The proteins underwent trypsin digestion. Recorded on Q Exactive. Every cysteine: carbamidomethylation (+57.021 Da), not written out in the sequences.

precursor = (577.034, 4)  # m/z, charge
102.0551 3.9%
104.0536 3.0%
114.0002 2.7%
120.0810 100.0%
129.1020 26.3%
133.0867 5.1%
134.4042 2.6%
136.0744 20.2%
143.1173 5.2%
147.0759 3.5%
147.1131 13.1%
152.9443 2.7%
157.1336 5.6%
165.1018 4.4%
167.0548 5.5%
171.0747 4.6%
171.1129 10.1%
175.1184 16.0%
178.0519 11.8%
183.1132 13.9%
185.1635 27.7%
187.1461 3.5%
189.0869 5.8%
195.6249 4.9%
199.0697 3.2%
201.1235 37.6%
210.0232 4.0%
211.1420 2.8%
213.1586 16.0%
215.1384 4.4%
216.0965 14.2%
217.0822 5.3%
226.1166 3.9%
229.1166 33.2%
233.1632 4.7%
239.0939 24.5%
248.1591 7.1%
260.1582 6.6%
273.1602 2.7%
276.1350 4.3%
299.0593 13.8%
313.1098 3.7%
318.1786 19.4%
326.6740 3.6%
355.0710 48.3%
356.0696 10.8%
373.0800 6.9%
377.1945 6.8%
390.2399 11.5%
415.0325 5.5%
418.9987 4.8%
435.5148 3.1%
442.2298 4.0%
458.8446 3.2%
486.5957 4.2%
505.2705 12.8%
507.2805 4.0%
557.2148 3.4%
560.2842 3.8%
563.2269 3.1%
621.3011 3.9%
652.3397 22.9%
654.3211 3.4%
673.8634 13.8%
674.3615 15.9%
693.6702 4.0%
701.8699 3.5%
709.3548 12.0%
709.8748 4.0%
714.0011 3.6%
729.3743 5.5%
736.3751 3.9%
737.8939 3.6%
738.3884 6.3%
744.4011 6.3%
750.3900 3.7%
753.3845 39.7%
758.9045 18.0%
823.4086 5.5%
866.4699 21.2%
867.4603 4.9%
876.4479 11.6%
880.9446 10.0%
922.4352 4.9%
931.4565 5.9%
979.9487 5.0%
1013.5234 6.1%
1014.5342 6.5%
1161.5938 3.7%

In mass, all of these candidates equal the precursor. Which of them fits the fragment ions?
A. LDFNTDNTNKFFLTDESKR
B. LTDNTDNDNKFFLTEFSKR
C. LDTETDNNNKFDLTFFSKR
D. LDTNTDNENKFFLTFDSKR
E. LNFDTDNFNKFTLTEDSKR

Option D. Totals of matched b and y ions: 4 for A, 8 for B, 8 for C, 17 for D and 4 for E.

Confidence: 0.99
Matched peaks:
imm(E) 102.0551
imm(F) 120.0810
y1+ 175.1184
y3++ 195.6249
a2+ 201.1235
b2+ 229.1166
y5++ 326.6740
y6++ 377.1945
y3+ 390.2399
y4+ 505.2705
y8++ 507.2805
y15+++ 621.3011
y5+ 652.3397
y11++ 701.8699
y6-NH3+ 736.3751
y6+ 753.3845
y13++ 823.4086
y7+ 866.4699
y14++ 880.9446
y15-H2O++ 922.4352
y15++ 931.4565
y16-NH3++ 979.9487
y8+ 1013.5234
y8+ M+1 1014.5342